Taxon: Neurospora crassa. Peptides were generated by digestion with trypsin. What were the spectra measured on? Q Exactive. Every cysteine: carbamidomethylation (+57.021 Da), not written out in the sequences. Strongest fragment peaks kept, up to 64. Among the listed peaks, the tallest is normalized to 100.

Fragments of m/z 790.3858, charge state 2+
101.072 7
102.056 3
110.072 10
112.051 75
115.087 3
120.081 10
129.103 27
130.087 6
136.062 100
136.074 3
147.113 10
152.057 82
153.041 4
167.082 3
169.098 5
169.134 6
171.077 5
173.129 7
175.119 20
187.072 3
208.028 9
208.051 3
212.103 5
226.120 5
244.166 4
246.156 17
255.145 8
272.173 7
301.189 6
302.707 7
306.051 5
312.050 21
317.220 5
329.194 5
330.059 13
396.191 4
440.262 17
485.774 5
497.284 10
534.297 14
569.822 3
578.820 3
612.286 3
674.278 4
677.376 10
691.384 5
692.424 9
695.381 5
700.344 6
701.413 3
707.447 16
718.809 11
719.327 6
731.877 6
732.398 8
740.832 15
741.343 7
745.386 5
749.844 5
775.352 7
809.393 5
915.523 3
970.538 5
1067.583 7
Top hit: KERT(ph)PT(ph)PPPVAVK - strong, 90%
PTMs: phosphorylation on T4 and phosphorylation on T6 | Molecular formula: C64H112N18O24P2 | Calculated mass: 1578.7572 Da | Share of listed intensity explained: 12% | Cleavages seen: 3 of 12 | From protein: Pre-mRNA-splicing factor cwc22 (msp-1, Q7RX84)
Fragment ions:
147.11: y1
317.22: y3
707.45: y7
129.10: y1-18
130.09: y1-17
497.28: b4-98
775.35: b6-98
102.06: immonium E